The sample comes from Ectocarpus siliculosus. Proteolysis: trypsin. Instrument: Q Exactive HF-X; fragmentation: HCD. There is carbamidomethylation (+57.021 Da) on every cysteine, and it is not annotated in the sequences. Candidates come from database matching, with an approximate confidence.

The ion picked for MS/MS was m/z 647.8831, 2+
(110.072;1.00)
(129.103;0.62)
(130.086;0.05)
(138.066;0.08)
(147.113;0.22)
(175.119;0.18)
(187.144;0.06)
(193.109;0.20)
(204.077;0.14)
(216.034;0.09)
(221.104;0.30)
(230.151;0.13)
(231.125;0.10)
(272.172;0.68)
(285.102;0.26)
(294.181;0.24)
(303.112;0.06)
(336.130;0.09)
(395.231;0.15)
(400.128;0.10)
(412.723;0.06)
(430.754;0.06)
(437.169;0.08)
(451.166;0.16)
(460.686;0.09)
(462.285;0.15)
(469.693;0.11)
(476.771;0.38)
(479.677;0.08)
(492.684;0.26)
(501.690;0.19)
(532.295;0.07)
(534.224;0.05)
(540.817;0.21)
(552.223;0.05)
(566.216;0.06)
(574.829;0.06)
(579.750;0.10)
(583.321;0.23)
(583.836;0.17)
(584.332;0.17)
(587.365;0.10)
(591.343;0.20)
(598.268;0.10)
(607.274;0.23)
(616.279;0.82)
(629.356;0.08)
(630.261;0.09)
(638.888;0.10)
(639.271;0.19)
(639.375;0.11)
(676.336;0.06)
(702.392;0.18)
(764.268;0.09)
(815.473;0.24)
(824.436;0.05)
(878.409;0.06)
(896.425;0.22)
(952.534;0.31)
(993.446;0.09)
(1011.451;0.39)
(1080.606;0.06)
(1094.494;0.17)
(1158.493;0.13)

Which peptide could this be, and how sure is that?
ITKHLDLNGRK (confidence 99%)

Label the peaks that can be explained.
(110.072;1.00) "imm H"
(129.103;0.62) "y1-H2O"
(130.086;0.05) "y1-NH3"
(138.066;0.08) "?"
(147.113;0.22) "y1"
(175.119;0.18) "?"
(187.144;0.06) "a2"
(193.109;0.20) "?"
(204.077;0.14) "?"
(216.034;0.09) "?"
(221.104;0.30) "?"
(230.151;0.13) "?"
(231.125;0.10) "?"
(272.172;0.68) "?"
(285.102;0.26) "?"
(294.181;0.24) "y5++"
(303.112;0.06) "?"
(336.130;0.09) "?"
(395.231;0.15) "?"
(400.128;0.10) "?"
(412.723;0.06) "?"
(430.754;0.06) "?"
(437.169;0.08) "?"
(451.166;0.16) "?"
(460.686;0.09) "?"
(462.285;0.15) "b4-H2O"
(469.693;0.11) "?"
(476.771;0.38) "y8++"
(479.677;0.08) "?"
(492.684;0.26) "?"
(501.690;0.19) "?"
(532.295;0.07) "?"
(534.224;0.05) "?"
(540.817;0.21) "y9++"
(552.223;0.05) "?"
(566.216;0.06) "?"
(574.829;0.06) "b10++"
(579.750;0.10) "?"
(583.321;0.23) "?"
(583.836;0.17) "?"
(584.332;0.17) "?"
(587.365;0.10) "y5"
(591.343;0.20) "y10++"
(598.268;0.10) "?"
(607.274;0.23) "?"
(616.279;0.82) "?"
(629.356;0.08) "?"
(630.261;0.09) "?"
(638.888;0.10) "precursor-H2O++"
(639.271;0.19) "?"
(639.375;0.11) "precursor-NH3++"
(676.336;0.06) "?"
(702.392;0.18) "y6"
(764.268;0.09) "?"
(815.473;0.24) "y7"
(824.436;0.05) "?"
(878.409;0.06) "?"
(896.425;0.22) "?"
(952.534;0.31) "y8"
(993.446;0.09) "?"
(1011.451;0.39) "?"
(1080.606;0.06) "?"
(1094.494;0.17) "?"
(1158.493;0.13) "?"

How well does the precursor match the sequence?
The theoretical value, m/z 647.8831, yields a relative error of -0.1 ppm.